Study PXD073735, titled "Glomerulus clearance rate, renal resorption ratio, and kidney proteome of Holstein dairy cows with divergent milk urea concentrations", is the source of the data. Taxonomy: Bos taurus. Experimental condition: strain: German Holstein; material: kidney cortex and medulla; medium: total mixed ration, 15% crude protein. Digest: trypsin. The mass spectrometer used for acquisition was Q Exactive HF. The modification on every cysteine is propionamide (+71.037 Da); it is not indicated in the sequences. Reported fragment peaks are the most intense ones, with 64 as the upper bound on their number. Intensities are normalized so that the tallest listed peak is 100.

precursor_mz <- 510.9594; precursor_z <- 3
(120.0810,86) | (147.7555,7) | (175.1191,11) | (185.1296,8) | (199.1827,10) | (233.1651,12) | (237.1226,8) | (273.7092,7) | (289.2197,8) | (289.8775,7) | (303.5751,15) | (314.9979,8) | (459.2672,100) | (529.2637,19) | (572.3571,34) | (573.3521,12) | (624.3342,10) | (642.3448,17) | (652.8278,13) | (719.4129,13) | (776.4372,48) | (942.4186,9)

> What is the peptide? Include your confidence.
QTDLALLGFLGVQR
Match probability: 99%
Lower-ranked matches: none

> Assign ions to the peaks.
immonium F (120.0810); y1 (175.1191); int. LA (185.1296); y4 (459.2672); b5 (529.2637); y5 (572.3571); b6-18 (624.3342); b6 (642.3448); y6 (719.4129); y7 (776.4372)

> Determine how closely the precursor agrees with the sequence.
Against the calculated m/z of 510.9595, the error is -0.1 ppm.

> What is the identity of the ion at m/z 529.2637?
The peak at m/z 529.2637 comes from b5, that is, the first 5 residues (QTDLA), charge 1+.

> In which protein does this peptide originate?
Alsin (ALS2, F1MDF3), residues 1513 to 1526.

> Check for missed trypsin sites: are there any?
None.